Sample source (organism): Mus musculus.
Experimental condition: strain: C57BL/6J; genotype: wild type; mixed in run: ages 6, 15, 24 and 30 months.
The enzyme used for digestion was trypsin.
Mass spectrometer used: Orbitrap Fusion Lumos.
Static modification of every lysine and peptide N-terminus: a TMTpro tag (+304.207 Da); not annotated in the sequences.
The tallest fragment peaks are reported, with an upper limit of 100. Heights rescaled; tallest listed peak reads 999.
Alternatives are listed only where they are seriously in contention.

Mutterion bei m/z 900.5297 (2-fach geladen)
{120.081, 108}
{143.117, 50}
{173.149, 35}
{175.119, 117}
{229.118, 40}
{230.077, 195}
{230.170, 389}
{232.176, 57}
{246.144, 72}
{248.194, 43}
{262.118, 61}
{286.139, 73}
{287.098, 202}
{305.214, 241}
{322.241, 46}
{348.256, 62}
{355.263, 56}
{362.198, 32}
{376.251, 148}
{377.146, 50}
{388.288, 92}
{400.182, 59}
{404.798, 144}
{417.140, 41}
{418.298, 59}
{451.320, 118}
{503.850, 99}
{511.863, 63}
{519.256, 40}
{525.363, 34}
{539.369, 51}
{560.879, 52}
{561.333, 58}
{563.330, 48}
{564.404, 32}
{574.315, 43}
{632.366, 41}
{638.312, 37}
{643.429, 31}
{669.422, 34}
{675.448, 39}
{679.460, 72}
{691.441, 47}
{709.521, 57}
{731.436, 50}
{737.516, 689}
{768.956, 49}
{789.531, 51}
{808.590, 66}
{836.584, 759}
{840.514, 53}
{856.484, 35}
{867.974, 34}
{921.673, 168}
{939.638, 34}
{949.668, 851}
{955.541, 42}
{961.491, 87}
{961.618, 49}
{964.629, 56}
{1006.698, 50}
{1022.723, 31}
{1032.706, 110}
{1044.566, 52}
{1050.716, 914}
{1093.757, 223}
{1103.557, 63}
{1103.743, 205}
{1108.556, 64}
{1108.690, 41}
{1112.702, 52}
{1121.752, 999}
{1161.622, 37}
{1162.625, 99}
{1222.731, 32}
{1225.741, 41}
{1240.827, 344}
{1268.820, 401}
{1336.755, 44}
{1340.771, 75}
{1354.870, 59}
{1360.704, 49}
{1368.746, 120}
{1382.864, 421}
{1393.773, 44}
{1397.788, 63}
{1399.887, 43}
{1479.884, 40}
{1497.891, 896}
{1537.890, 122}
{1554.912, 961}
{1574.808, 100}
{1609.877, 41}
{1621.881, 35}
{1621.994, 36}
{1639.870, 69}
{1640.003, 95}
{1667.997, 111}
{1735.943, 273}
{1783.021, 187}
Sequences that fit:
1) KVITAFNDGLN, probability 0.99
Modifications: only the fixed ones
Monoisotopic mass: 1799.0438 Da
Intensity explained: 68%
Bond coverage: 10 of 10
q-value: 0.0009
Measured neutral mass: 1799.045 Da
Order not fixed by the main ion series: none
Labelled peaks:
  120.081 imm(F)
  229.118 y2-NH3
  230.077 internal ND
  246.144 y2
  262.118 internal FN
  286.139 y3-NH3
  287.098 internal NDG
  305.214 tag ion
  377.146 internal FND
  400.182 y4-H2O
  709.521 a1
  737.516 b1
  768.956 b9-H2O(2+)
  808.590 a2
  836.584 b2
  921.673 a3
  949.668 b3
  1022.723 a4
  1032.706 b4-H2O
  1050.716 b4
  1093.757 a5
  1103.743 b5-H2O
  1121.752 b5
  1240.827 a6
  1268.820 b6
  1354.870 a7
  1382.864 b7
  1479.884 b8-H2O
  1497.891 b8
  1537.890 b9-NH3
  1554.912 b9
  1640.003 a10
  1667.997 b10